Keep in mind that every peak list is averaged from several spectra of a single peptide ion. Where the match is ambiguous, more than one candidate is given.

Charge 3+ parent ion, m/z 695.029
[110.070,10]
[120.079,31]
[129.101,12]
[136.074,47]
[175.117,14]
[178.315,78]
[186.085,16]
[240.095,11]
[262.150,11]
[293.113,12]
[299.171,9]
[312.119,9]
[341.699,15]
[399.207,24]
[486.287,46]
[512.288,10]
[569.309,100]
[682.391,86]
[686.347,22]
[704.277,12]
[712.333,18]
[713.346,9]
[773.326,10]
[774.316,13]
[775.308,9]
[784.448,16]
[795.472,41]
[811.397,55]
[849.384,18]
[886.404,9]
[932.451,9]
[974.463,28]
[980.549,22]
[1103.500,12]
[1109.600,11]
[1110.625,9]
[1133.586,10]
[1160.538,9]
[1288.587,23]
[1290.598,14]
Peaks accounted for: 175.117 is y1, 262.150 is y2, 399.207 is y3, 512.288 is y4, 569.309 is y5, 682.391 is y6, 341.699 is y6^2+, 795.472 is y7, 980.549 is y9, 1109.600 is y10, 712.333 is b7, 811.397 is b8, 974.463 is b9, 1103.500 is b10, 1160.538 is b11, 1288.587 is b12, 186.085 is internal-GQ, 293.113 is internal-YE, 299.171 is internal-GQI, 110.070 is immonium H, 120.079 is immonium F, 136.074 is immonium Y, 713.346 is b7 13C
Matches:
1. FLGHGAEVYEGQIIGIHSR, confident, 99%
Matched intensity: 67%; Backbone bonds with an ion: 12 of 18; Residues the ladder does not order: F1-E7

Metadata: Sample origin: Escherichia coli. Fragmentation: HCD.